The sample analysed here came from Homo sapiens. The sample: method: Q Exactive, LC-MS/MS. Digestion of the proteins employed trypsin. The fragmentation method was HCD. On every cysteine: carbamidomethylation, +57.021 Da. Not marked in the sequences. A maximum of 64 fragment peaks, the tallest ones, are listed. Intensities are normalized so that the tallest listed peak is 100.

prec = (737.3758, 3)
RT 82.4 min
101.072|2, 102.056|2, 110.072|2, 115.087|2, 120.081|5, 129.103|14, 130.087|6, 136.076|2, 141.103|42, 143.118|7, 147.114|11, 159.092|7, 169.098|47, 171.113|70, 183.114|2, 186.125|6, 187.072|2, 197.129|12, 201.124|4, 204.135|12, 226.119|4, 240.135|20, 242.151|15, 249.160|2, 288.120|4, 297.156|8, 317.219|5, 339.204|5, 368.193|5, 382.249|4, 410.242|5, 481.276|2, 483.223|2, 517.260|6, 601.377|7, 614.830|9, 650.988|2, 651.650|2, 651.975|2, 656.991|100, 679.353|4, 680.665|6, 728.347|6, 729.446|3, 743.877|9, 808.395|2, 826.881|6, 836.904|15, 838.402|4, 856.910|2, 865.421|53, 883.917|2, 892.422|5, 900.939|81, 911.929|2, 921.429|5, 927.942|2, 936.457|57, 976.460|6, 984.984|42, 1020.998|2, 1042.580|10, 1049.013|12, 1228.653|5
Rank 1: LGAPAAGGEEEWGQQQRQLGK [99%]
Modified residues: none
Formula: C94H148N30O32
Bond coverage: 17 of 20
Source protein: Protein HEXIM1 (HEXIM1, O94992)
Position in protein: 130-150
Neutral mass: 2209.106 Da
Peak annotations: 101.072 imm Q | 102.056 imm E | 129.103 y1-H2O | 130.087 y1-NH3 | 141.103 internal AP-CO | 143.118 a2 | 147.114 y1 | 159.092 imm W | 169.098 internal AP | 171.113 b2 | 186.125 y2-H2O | 187.072 internal GE | 204.135 y2 | 226.119 internal GAP | 240.135 internal APA | 242.151 b3 | 297.156 internal GAPA | 317.219 y3 | 339.204 b4 | 382.249 a5 | 410.242 b5 | 481.276 b6 | 483.223 internal PAAGGE | 601.377 y5 | 614.830 y10^2 | 656.991 y18^3 | 679.353 y11^2 | 729.446 y6 | 743.877 y12^2 | 808.395 y13^2 | 836.904 y14^2 | 856.910 y15-NH3^2 | 865.421 y15^2 | 892.422 y16-NH3^2 | 900.939 y16^2 | 927.942 y17-NH3^2 | 936.457 y17^2 | 984.984 y18^2 | 1042.580 y9 | 1049.013 y20^2 | 1228.653 y10